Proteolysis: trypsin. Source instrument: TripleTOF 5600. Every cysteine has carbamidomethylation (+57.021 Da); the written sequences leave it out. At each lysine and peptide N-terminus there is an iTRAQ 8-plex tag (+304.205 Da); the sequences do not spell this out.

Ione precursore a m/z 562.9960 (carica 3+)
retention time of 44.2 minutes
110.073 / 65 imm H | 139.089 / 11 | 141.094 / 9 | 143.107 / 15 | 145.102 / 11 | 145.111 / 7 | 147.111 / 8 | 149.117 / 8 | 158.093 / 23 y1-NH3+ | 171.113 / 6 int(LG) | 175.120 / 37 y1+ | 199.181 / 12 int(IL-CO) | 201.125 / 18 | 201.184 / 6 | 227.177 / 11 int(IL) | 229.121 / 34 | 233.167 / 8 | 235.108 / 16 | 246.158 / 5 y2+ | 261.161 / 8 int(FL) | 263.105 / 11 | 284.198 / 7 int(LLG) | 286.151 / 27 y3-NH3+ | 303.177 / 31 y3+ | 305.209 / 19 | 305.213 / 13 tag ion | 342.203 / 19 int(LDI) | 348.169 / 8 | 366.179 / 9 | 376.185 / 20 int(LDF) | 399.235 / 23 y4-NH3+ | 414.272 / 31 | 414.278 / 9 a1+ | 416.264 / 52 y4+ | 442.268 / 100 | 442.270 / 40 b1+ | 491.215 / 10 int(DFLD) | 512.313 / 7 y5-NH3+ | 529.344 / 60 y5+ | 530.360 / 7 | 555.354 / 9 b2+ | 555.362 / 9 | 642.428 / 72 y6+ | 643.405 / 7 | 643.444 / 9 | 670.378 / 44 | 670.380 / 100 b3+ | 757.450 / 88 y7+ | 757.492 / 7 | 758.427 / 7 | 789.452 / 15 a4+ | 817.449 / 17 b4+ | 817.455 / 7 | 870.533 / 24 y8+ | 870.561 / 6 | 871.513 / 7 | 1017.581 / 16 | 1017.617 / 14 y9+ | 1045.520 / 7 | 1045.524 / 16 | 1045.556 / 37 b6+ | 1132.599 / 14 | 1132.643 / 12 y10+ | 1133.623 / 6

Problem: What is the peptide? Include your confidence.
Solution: HLDFLDILLGAR
Est. probability: 99%
Lower-ranked matches: none

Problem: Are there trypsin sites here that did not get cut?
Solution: None were missed.